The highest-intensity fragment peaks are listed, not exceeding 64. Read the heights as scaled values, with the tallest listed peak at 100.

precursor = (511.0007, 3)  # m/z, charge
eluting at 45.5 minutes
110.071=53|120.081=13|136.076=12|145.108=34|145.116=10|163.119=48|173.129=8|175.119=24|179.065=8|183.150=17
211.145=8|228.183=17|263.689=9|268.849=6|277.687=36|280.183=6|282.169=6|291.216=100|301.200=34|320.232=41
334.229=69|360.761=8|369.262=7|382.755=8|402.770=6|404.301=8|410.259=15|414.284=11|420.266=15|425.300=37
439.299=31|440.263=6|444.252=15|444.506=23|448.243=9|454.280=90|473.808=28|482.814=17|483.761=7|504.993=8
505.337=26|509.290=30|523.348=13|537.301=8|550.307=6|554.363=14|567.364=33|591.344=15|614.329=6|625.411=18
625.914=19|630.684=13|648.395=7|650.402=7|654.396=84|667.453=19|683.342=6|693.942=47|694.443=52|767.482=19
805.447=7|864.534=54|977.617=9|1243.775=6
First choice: [iTRAQ4plex]-HK[iTRAQ4plex]LPLSLYK[iTRAQ4plex]
Estimated confidence: 0.90
Close rivals: nothing close
PTMs: an iTRAQ 4-plex tag on the N-terminus, an iTRAQ 4-plex tag on K2 and an iTRAQ 4-plex tag on K9
Chemical formula: C65[13C]9H123N16[15N]3O15
Monoisotopic mass: 1529.9659 Da
Intensity explained: 53%
Cleavages seen: 8 of 8
Protein: Nucleolar complex protein 4 homolog (NOC4L, Q9BVI4)
Order taken from the database: none
Assignments: {"110.071": "imm H", "136.076": "imm Y", "183.150": "LP-CO internal", "211.145": "LP internal", "277.687": "b2 2+", "282.169": "b1", "291.216": "y1", "334.229": "b3 2+", "382.755": "b4 2+", "439.299": "b5 2+", "454.280": "y2", "473.808": "b6-H2O 2+", "482.814": "b6 2+", "504.993": "parent-H2O 3+", "554.363": "b2", "567.364": "y3", "625.411": "y8 2+", "625.914": "y8 2+ iso1", "654.396": "y4", "667.453": "b3", "767.482": "y5", "864.534": "y6", "977.617": "y7"}

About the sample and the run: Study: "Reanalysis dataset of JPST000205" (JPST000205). The sample under study is from Homo sapiens. Experimental condition: strain: HCT116; material: cells; health: colorectal cancer; itraq mix: metastatic clone (116, 117) vs non-metastatic parent clone (114, 115). Protease: trypsin. Tandem mass spectra were obtained on LTQ Orbitrap Velos.